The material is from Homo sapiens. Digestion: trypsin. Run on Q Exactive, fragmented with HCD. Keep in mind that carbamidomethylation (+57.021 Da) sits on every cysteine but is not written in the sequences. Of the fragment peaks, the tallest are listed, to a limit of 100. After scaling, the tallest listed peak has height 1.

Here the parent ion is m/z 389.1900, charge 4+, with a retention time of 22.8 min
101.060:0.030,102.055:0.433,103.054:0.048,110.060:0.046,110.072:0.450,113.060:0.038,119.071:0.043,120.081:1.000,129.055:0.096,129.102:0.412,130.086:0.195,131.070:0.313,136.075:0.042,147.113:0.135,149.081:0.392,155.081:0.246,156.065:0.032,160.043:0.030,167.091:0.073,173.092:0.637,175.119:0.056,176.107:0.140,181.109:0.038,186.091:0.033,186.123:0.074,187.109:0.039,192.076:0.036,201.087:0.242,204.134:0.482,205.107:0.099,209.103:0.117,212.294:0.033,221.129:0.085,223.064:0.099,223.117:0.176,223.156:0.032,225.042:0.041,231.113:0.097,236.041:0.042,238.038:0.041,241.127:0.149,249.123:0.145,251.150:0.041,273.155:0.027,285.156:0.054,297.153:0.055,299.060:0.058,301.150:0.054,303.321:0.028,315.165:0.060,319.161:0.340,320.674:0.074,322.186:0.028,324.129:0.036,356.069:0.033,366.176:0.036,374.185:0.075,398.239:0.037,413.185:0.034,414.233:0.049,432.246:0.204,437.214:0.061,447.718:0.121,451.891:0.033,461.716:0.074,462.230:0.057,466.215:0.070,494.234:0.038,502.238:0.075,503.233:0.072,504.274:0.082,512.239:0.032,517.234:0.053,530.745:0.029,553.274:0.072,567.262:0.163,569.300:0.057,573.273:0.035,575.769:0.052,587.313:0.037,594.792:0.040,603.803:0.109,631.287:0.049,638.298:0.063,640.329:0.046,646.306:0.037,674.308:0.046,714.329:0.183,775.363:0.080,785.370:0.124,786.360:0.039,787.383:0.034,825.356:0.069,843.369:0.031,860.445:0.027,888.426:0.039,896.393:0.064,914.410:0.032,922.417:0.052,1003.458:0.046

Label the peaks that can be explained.
147.113 is y1 +K, 204.134 is y2 +G, 319.161 is y3 +N[Deamidated], 432.246 is y4 +L, 569.300 is y5 +H, 285.156 is y5^2+, 320.674 is y6^2+ +A, 553.274 is y10^2+, 603.803 is y11^2+ +T, 451.891 is y12^3+ +F, 201.087 is b2 +AE, 914.410 is b8, 129.102 is y1-H2O, 130.086 is y1-NH3, 186.123 is y2-H2O, 187.109 is y2-NH3, 301.150 is y3-H2O, 414.233 is y4-H2O, 594.792 is y11-H2O^2+, 896.393 is b8-H2O, 173.092 is a2, 181.109 is int AH-CO, 209.103 is int AH, 221.129 is int FT-CO, 223.156 is int HL-CO, 231.113 is int FT-H2O, 249.123 is int FT, 251.150 is int HL, 322.186 is int AHL, 324.129 is int HDA, 366.176 is int HLN[Deamidated], 437.214 is int DAHL, 466.215 is int GRHD, 102.055 is E immonium, 110.072 is H immonium, 120.081 is F immonium

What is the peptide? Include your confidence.
AEFTGRHDAHLN[Deamidated]GK - high